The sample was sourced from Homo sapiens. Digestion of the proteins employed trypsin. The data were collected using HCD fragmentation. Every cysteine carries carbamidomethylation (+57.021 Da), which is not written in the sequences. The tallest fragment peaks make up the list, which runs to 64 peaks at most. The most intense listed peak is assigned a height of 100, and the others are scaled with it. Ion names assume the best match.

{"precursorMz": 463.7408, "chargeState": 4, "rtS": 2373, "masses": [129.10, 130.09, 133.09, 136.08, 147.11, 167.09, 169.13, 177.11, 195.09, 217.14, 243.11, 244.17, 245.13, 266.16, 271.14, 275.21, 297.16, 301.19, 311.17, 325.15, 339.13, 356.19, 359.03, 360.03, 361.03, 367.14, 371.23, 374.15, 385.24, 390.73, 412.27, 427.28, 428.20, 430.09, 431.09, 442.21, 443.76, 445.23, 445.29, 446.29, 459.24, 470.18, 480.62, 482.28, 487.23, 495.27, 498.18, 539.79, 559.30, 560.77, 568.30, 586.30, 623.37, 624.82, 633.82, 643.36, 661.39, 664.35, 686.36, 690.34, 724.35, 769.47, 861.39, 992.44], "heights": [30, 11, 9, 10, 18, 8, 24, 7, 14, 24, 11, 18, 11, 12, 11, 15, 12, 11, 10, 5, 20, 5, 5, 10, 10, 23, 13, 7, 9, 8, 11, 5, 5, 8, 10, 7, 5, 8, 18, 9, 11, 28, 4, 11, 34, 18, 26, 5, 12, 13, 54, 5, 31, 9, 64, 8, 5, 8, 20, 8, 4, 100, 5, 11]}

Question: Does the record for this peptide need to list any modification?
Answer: No modification to report.

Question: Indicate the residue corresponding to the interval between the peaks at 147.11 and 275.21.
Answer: The distance between the peaks is 128.10, which fits the residue mass of lysine (K), 128.09.

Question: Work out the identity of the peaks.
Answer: y1 = 147.11 | y2 = 275.21 | y3 = 412.27 | y6 = 769.47 | y6^2+ = 385.24 | y8^2+ = 482.28 | y9^2+ = 539.79 | y10^2+ = 568.30 | y11^2+ = 633.82 | b2 = 245.13 | b5 = 487.23 | b6 = 586.30 | y1-H2O = 129.10 | y1-NH3 = 130.09 | y10-H2O^2+ = 559.30 | y11-H2O^2+ = 624.82 | a2 = 217.14 | precursor-H2O^4+ = 459.24 | internal GH-CO = 167.09 | internal GH = 195.09 | internal ANG = 243.11 | internal HK = 266.16 | internal GDGH = 367.14 | internal MANG = 374.15 | internal PLFHK = 623.37

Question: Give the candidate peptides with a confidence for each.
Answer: LMANGVMGDGHPLFHKK, 0.99

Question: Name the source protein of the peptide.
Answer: Chromodomain-helicase-DNA-binding protein 8 (CHD8, Q9HCK8), residues 2270 to 2286.